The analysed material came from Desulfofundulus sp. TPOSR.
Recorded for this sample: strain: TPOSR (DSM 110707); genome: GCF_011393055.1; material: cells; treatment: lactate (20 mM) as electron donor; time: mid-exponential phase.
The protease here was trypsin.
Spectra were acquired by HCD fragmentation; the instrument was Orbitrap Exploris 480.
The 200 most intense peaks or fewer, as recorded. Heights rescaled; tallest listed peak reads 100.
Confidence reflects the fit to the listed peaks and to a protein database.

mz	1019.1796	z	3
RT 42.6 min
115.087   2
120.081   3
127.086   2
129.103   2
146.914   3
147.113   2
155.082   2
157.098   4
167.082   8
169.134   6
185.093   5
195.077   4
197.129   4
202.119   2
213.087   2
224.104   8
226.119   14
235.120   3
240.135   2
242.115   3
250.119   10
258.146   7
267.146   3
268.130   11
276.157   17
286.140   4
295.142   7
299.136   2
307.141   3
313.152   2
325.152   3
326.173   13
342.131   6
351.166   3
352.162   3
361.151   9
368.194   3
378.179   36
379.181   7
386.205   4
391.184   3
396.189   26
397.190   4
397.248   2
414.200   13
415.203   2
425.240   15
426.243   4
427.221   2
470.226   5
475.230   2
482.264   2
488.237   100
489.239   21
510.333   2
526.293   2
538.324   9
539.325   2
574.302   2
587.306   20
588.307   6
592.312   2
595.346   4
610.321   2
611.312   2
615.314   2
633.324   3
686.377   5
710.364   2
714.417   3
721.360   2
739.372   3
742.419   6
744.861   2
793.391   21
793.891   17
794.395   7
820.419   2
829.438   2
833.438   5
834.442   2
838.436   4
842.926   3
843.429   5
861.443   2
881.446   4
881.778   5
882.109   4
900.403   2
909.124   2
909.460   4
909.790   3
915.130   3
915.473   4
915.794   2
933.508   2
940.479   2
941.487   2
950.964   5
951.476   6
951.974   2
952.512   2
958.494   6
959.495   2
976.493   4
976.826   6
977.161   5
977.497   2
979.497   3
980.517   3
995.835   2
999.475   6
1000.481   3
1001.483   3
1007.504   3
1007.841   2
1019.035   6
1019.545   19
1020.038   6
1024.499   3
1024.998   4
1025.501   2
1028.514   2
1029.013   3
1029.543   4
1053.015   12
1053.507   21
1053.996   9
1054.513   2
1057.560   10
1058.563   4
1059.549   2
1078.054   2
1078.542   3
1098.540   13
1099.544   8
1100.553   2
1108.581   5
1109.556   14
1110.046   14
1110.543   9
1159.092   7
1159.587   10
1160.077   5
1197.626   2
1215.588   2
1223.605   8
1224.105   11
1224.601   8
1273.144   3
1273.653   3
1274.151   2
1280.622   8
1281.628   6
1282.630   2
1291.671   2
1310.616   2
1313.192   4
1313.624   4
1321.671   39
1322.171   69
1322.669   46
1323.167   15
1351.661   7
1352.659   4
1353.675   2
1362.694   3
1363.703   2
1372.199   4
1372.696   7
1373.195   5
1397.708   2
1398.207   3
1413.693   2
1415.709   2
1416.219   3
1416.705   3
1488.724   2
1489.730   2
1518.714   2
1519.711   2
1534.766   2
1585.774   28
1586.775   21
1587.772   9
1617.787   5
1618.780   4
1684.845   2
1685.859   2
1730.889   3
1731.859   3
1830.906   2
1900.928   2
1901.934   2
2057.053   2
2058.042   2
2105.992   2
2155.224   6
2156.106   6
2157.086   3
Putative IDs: {"AGPSTPVEVLGFSEVPHAGDQFFVVPDEK": 0.99}
PTMs: none
Error: +6.4 ppm
Matched intensity: 66%
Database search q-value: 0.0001
Protein match: Translation initiation factor IF-2 (infB, A0A1M6B4N7)
Order not fixed by the main ion series: A1-G2, S13-E14
Marked peaks: y4 = 488.237 | y24++ iso1 = 1322.171 | y24++ iso2 = 1322.669 | y24++ = 1321.671 | y14 = 1585.774 | b5-H2O = 396.189 | y4 iso1 = 489.239 | y14 iso1 = 1586.775 | y14++ = 793.391 | y5 = 587.306 | y2 = 276.157 | y14++ iso1 = 793.891 | int(PVEV) = 425.240 | y24++ iso3 = 1323.167 | b3 = 226.119 | y20++ = 1109.556 | b5 = 414.200 | int(PVE) = 326.173 | y19++ = 1053.015 | int(PST-H2O) = 268.130 | y21++ iso1 = 1159.587 | y14 iso2 = 1587.772 | int(PVEVL) = 538.324 | y11 = 1280.622 | y10 iso1 = 1224.601 | int(GPS-H2O) = 224.104 | int(PS-H2O) = 167.082 | y10 = 1223.605 | y2-H2O = 258.146 | y14++ iso2 = 794.395 | y21++ = 1159.092 | y12 = 1351.661 | y25++ iso1 = 1372.696 | b4-H2O = 295.142 | y27+++ iso1 = 976.826 | y5 iso1 = 588.307 | y11 iso1 = 1281.628 | int(PDE) = 342.131 | int(PV-CO) = 169.134 | y27+++ iso2 = 977.161 | y6 = 686.377 | y7 = 833.438 | y9 = 1108.581 | int(PS) = 185.093 | y15++ iso1 = 843.429 | y4-H2O = 470.226 | y25++ iso2 = 1373.195 | y17++ = 950.964 | y27+++ = 976.493 | int(PV) = 197.129 | y12 iso1 = 1352.659 | int(PVEV) iso1 = 426.243 | y18++ iso1 = 1024.998 | int(PST) = 286.140 | b5-H2O iso1 = 397.190 | y25++ = 1372.199 | b9 = 838.436 | int(PVEVLG) = 595.346 | int(PS-CO) = 157.098 | a5 = 386.205 | y26++ iso1 = 1416.219 | int(PH) = 235.120 | y15++ = 842.926 | y3 = 391.184 | y23++ iso1 = 1273.653 | int(GPS) = 242.115 | y8 = 980.517 | b8 = 739.372 | Imm-F = 120.081 | y23++ = 1273.144 | y18++ = 1024.499 | y26++ = 1415.709 | b4 = 313.152 | y1-H2O = 129.103 | y13++ = 744.861 | int(GP) = 155.082 | b10-H2O = 933.508 | y13 = 1488.724 | y17 iso1 = 1901.934 | y17 = 1900.928 | y7 iso1 = 834.442 | y1 = 147.113 | b9-H2O = 820.419 | y13 iso1 = 1489.730 | y15 = 1684.845 | b7-H2O = 592.312 | int(GP-CO) = 127.086 | y23++ iso2 = 1274.151 | int(PVEVL) iso1 = 539.325 | y11 iso2 = 1282.630 | y27+++ iso3 = 977.497 | y18++ iso2 = 1025.501 | int(PSTPV) = 482.264 | b5 iso1 = 415.203 | y15 iso1 = 1685.859 | b8-H2O = 721.360 | b7 = 610.321 | int(TPVE) = 427.221 | int(PD) = 213.087